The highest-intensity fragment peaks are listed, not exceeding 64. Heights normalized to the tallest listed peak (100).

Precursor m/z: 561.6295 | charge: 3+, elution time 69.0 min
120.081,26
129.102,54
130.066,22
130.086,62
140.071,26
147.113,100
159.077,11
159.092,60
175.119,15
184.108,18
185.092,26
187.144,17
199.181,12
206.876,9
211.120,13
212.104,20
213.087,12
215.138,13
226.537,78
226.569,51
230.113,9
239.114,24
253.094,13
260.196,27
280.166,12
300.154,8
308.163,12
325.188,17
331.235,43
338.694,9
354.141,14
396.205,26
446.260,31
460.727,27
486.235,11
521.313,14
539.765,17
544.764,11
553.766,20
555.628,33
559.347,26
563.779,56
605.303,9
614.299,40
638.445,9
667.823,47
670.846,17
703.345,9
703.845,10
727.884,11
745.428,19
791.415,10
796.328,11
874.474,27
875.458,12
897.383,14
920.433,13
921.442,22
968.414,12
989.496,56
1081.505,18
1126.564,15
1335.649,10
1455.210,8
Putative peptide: QTLLTHDEWLDAIK
Estimated confidence: near certain
Alternatives: -
Modified residues: none | Molecular formula: C76H119N19O24 | Bond coverage: 12 of 13 | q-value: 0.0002
Identified fragments: y_1 = 147.113; y_2 = 260.196; y_3 = 331.235; y_4 = 446.260; y_5 = 559.347; y_6 = 745.428; y_7 = 874.474; y_8 = 989.496; y_9 = 1126.564; y_9 2+ = 563.779; y_10 2+ = 614.299; y_11 2+ = 670.846; b_2 = 230.113; y_1-H2O = 129.102; y_1-NH3 = 130.086; y_10-H2O 2+ = 605.303; b_2-H2O = 212.104; b_2-NH3 = 213.087; b_3-H2O = 325.188; b_6-H2O 2+ = 338.694; b_7-H2O = 791.415; b_7-H2O 2+ = 396.205; b_8-H2O = 920.433; b_8-NH3 = 921.442; b_8-H2O 2+ = 460.727; b_9-H2O 2+ = 553.766; b_11-H2O 2+ = 667.823; b_12-H2O 2+ = 703.345; b_12-NH3 2+ = 703.845; precursor-H2O 3+ = 555.628; int. TL-CO = 187.144; int. TH-CO = 211.120; int. TL = 215.138; int. TH = 239.114; int. HD = 253.094; int. LDA = 300.154; int. THD = 354.141; int. WLDA = 486.235; immonium W = 159.092

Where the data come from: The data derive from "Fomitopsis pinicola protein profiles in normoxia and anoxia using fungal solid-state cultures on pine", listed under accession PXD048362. organism=Fomitopsis pinicola. Enzyme: trypsin. Instrument of acquisition: Orbitrap Exploris 480.